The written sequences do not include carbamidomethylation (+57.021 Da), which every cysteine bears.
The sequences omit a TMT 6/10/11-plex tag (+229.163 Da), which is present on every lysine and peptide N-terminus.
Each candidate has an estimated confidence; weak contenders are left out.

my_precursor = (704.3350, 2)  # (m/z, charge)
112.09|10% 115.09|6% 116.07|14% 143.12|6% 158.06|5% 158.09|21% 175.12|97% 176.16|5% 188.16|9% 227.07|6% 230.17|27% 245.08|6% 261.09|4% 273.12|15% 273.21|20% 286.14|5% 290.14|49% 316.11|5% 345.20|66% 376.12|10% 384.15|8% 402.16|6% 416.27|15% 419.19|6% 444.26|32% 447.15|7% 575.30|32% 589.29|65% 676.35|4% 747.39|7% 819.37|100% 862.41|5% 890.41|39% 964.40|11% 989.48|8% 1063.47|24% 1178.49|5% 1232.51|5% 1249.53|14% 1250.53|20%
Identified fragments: imm. R-NH3 at 112.09; y1-NH3 at 158.09; y1 at 175.12; ED-H2O internal at 227.07; intact tag at 230.17; ED internal at 245.08; ME internal at 261.09; y2-NH3 at 273.12; DAV internal at 286.14; y2 at 290.14; EDA internal at 316.11; b1 at 345.20; MED internal at 376.12; y3-NH3 at 402.16; a2 at 416.27; y3 at 419.19; b2 at 444.26; MEDA internal at 447.15; b3 at 575.30; y5 at 589.29; b5 at 819.37; a6 at 862.41; b6 at 890.41; y8 at 964.40; b7 at 989.48; y9 at 1063.47
Candidate: DVMEDAVEDR [0.99]
Calculated monoisotopic mass: 1406.6550 Da; Mass error: +0.3 ppm; Share of listed intensity explained: 84%; Bond coverage: 8 of 9; Species: Homo sapiens; Neutral mass: 1406.655 Da

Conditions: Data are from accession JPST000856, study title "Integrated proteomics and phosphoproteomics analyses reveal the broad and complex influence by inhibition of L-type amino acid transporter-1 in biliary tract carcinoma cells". The sample was sourced from Homo sapiens. Sample details: strain: KKU-213; material: biliary tract cancer cells; extract: whole proteome. Peptides were generated by digestion with trypsin. What were the spectra measured on? Q Exactive.